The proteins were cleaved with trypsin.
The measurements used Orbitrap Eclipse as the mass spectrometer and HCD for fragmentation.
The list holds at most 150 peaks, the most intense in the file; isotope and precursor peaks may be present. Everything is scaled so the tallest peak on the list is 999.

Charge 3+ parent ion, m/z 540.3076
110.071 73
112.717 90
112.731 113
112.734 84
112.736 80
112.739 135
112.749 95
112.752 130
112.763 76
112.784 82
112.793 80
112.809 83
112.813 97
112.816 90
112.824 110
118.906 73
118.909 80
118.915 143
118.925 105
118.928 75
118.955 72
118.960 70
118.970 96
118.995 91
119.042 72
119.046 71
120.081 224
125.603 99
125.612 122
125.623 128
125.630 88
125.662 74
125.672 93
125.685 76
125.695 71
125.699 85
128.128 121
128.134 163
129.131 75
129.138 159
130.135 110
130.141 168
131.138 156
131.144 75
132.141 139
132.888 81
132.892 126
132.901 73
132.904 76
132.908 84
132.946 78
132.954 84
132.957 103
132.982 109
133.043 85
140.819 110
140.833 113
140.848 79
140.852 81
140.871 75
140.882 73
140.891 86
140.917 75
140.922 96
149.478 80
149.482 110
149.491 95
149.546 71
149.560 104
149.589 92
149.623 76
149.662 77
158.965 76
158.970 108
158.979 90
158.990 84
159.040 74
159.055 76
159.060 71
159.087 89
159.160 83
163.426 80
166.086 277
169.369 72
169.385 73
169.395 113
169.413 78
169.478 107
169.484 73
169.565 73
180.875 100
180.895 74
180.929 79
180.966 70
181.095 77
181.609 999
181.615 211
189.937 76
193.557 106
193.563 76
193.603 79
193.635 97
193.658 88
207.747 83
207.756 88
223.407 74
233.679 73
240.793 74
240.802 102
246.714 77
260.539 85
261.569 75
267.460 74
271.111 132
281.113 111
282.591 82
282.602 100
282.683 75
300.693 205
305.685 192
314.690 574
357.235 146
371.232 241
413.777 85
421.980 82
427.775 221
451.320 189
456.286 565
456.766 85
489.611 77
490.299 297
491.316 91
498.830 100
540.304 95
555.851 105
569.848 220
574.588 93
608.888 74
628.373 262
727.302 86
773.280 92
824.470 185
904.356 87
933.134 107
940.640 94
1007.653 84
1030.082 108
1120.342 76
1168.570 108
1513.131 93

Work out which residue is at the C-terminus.
Phenylalanine [F].

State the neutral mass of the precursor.
1617.901 Da, where the mass equals 3 times (m/z − 1.00728).

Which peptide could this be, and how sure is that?
(+304.21)-VSHLLGINVTDF (99%)

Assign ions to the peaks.
immonium H at 110.071 | immonium F at 120.081 | reporter ion at 128.128 | reporter ion at 128.134 | reporter ion at 129.131 | reporter ion at 129.138 | reporter ion at 130.135 | reporter ion at 130.141 | reporter ion at 131.138 | reporter ion at 131.144 | reporter ion at 132.141 | y1 at 166.086 | y2 at 281.113 | b3-H2O²⁺ at 305.685 | b3²⁺ at 314.690 | b4²⁺ at 371.232 | b5²⁺ at 427.775 | b6²⁺ at 456.286 | b2 at 491.316 | b8²⁺ at 569.848 | b3 at 628.373